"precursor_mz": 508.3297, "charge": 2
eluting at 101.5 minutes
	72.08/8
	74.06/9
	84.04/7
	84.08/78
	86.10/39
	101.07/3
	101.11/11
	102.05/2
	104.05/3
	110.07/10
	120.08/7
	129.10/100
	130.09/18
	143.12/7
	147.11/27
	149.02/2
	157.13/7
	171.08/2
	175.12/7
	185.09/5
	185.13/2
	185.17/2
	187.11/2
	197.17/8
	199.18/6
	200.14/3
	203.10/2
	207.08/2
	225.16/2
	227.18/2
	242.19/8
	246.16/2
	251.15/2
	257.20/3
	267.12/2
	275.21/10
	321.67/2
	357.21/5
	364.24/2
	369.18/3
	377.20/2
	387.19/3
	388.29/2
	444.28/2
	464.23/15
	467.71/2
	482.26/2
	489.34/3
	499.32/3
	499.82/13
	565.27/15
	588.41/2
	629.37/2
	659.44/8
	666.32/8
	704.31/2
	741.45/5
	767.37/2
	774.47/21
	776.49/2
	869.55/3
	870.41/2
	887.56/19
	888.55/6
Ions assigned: 147.11 y1; 275.21 y2; 388.29 y3; 489.34 y4; 588.41 y5; 659.44 y6; 774.47 y7; 887.56 y8; 444.28 y8²⁺; 242.19 b2; 357.21 b3; 741.45 b7; 869.55 b8; 129.10 y1-H2O; 130.09 y1-NH3; 257.20 y2-H2O; 225.16 b2-NH3; 101.11 a1; 499.32 prec-H2O²⁺; 499.82 prec-NH3²⁺; 387.19 internal DAVT; 72.08 V immonium; 74.06 T immonium; 84.08 K-NH3 immonium; 86.10 L/I immonium
Potential peptides:
1) KLDAVTLKK (confident, 99%)
Elemental formula: C46H86N12O13
Cleavages seen: 8 of 8

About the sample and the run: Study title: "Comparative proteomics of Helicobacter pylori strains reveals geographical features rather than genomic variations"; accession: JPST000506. Sample details: organism: Helicobacter pylori. Digestion was done with trypsin.